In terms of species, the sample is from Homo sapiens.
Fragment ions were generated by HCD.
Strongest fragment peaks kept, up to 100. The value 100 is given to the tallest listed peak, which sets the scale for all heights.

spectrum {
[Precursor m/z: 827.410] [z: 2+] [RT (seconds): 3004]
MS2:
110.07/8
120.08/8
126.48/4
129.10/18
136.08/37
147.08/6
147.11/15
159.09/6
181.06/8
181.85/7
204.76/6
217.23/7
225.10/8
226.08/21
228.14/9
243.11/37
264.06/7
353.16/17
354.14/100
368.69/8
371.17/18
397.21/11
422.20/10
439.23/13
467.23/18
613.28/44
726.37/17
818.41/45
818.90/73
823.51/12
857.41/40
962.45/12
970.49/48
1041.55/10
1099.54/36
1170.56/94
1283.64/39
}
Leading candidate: QNQIAELMLSEYSK (almost certain)
Modifications: none
Chemical formula: C71H116N18O25S
Cleavages seen: 10 of 13
Organism: Homo sapiens
Neutral mass: 1652.805 Da
Residues the ladder does not order: Q1-N2, S10-E11, Y12-S13
Assigned peaks: y1 147.11 | y3 397.21 | y5 613.28 | y6 726.37 | y7 857.41 | y8 970.49 | y9 1099.54 | y10 1170.56 | y11 1283.64 | b2 243.11 | b3 371.17 | b9 1041.55 | y1-H2O 129.10 | b2-H2O 225.10 | b2-NH3 226.08 | b3-H2O 353.16 | b3-NH3 354.14 | b4-NH3 467.23 | p-H2O^2+ 818.41 | p-NH3^2+ 818.90 | immonium Y 136.08